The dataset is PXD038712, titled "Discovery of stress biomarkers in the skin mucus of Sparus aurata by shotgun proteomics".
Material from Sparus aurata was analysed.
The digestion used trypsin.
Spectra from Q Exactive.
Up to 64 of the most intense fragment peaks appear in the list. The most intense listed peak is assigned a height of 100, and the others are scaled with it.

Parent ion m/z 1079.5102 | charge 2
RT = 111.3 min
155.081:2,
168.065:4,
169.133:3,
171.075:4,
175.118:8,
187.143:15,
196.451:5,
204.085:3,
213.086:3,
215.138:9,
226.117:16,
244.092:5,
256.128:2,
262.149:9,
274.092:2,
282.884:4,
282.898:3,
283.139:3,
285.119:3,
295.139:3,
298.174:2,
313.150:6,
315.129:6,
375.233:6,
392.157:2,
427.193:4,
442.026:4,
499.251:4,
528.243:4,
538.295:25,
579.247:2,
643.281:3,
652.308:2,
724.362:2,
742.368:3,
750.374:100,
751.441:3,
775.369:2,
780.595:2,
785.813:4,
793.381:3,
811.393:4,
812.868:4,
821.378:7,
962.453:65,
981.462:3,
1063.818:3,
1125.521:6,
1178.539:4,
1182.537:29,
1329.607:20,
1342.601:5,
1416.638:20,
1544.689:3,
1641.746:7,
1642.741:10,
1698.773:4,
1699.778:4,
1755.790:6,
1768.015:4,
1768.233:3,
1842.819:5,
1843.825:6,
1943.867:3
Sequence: TLTSGGPQSFGYPDPDYLSR (very strong, 99%)
Mods: none
Elemental formula: C96H140N24O33
Monoisotopic mass: 2157.0015 Da
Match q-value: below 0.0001
Protein match: E3 ubiquitin-protein ligase (A0A671Y6X3)
Precursor neutral mass: 2157.006 Da
Ion assignments: 175.118 -> y(1), 262.149 -> y(2), 375.233 -> y(3), 538.295 -> y(4), 750.374 -> y(6), 962.453 -> y(8), 1125.521 -> y(9), 1182.537 -> y(10), 1329.607 -> y(11), 1416.638 -> y(12), 1544.689 -> y(13), 1641.746 -> y(14), 821.378 -> y(14)^2, 1698.773 -> y(15), 1755.790 -> y(16), 1842.819 -> y(17), 1943.867 -> y(18), 215.138 -> b(2), 742.368 -> b(8), 812.868 -> y(14)-NH3^2, 298.174 -> b(3)-H2O, 499.251 -> b(6)-H2O, 724.362 -> b(8)-H2O, 811.393 -> b(9)-H2O, 1178.539 -> b(12)-H2O, 187.143 -> a(2), 155.081 -> internal GP, 213.086 -> internal PD, 226.117 -> internal PQ, 283.139 -> internal GPQ, 295.139 -> internal PQS-H2O, 313.150 -> internal PQS, 1642.741 -> y(14)+i, 1699.778 -> y(15)+i, 1843.825 -> y(17)+i